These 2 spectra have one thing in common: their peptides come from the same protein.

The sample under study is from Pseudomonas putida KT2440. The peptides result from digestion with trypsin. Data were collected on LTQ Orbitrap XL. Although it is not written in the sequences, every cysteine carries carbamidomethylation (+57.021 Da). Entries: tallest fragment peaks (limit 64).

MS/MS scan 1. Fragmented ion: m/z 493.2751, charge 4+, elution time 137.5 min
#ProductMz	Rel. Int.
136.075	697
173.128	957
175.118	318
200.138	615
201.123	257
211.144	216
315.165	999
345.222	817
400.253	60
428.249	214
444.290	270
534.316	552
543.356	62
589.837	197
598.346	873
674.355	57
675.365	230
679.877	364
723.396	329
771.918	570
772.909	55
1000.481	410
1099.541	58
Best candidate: TVNIPSYQVRPGDVVAVR
Conf.: confident
Ion assignments: immonium Y at 136.075, a(2) at 173.128, y(1) at 175.118, b(2) at 201.123, int IP at 211.144, b(3) at 315.165, y(3) at 345.222, a(4) at 400.253, b(4) at 428.249, y(4) at 444.290, y(10)++ at 534.316, y(5) at 543.356, y(11)-NH3++ at 589.837, y(11)++ at 598.346, y(12)++ at 679.877, y(13)++ at 723.396, y(14)++ at 771.918

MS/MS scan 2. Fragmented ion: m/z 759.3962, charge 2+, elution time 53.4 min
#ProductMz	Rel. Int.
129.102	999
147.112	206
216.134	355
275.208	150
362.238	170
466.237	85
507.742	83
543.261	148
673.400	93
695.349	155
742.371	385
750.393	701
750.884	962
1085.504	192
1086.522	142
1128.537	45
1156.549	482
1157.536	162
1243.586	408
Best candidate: QFRGYYQAAASKK
Conf.: probable
Ion assignments: y(1)-H2O at 129.102, y(1) at 147.112, int SK at 216.134, y(2) at 275.208, y(3) at 362.238, b(8)++ at 507.742, b(9)++ at 543.261, parent-H2O++ at 750.393, parent-NH3++ at 750.884, b(9) at 1085.504, b(10) at 1156.549, b(11) at 1243.586

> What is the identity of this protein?
Small ribosomal subunit protein uS4 (rpsD, Q88QL2).

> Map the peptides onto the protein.
QFRGYYQAAASKK (71-83), TVNIPSYQVRPGDVVAVR (129-146).

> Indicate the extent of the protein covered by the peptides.
Residue count: 31 covered of 206 total (15%).